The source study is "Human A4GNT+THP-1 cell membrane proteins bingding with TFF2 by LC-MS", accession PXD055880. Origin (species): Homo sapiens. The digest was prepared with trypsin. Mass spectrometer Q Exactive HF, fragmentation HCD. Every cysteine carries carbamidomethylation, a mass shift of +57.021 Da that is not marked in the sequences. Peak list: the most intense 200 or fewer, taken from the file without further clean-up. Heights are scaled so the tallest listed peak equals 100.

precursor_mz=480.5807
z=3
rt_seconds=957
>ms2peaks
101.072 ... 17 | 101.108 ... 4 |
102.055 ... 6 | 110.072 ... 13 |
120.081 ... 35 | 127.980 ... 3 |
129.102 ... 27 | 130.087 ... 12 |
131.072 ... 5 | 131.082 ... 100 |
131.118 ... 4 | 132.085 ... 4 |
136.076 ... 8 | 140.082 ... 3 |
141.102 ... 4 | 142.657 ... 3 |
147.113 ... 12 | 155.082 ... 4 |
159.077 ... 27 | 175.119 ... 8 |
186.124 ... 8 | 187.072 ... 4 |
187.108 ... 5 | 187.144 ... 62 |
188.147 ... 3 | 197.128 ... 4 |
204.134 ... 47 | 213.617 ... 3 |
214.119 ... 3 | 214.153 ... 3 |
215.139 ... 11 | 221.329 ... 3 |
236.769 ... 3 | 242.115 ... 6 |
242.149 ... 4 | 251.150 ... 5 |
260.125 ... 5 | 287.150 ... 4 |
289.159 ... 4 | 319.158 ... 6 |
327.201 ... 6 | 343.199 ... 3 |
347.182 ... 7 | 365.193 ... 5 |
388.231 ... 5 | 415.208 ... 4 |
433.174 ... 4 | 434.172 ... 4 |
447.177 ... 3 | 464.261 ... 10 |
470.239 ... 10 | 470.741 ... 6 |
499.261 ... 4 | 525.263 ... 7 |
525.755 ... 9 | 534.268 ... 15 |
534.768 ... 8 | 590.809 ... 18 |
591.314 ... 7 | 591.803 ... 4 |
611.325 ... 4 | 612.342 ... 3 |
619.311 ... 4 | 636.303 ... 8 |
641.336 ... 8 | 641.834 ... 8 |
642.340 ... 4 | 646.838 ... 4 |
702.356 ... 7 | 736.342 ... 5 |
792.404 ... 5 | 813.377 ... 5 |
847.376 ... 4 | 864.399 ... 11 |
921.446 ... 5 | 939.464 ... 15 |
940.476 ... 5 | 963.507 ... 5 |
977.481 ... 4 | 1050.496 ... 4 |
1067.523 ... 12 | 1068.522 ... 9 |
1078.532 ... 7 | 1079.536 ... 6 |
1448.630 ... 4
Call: SATLQFRPGYDGK
Certainty: 99%
Modifications: none; Molecular formula: C64H98N18O20; Mass error: -0.1 ppm; Matched intensity: 73%; Backbone bonds with an ion: 9 of 12; Taxon: Homo sapiens; Neutral mass: 1438.720 Da; Order taken from the database: S1-A2, P8-Y10
Annotation:
- y1, 147.113
- y2, 204.134
- y3, 319.158
- y6, 636.303
- y7, 792.404
- y8, 939.464
- y8²⁺, 470.239
- y9, 1067.523
- y9²⁺, 534.268
- y10²⁺, 590.809
- y11²⁺, 641.336
- b2, 159.077
- b3, 260.125
- y1-H2O, 129.102
- y1-NH3, 130.087
- y2-H2O, 186.124
- y2-NH3, 187.108
- y9-NH3, 1050.496
- y9-H2O²⁺, 525.263
- y9-NH3²⁺, 525.755
- b3-H2O, 242.115
- a2, 131.082
- internal PG, 155.082
- internal TL-CO, 187.144
- internal TL-H2O, 197.128
- internal TL, 215.139
- internal LQ, 242.149
- internal TLQ, 343.199
- internal PGYD, 433.174
- Q immonium, 101.072
- K immonium, 101.108
- F immonium, 120.081
- Y immonium, 136.076
- a2 13C, 132.085
- internal TL-CO 13C, 188.147
- y8²⁺ 13C, 470.741
- y9²⁺ 13C, 534.768
- y10²⁺ 13C, 591.314
- y11²⁺ 13C, 641.834
- y11²⁺ 13C2, 642.340
- y8 13C, 940.476
- y9 13C, 1068.522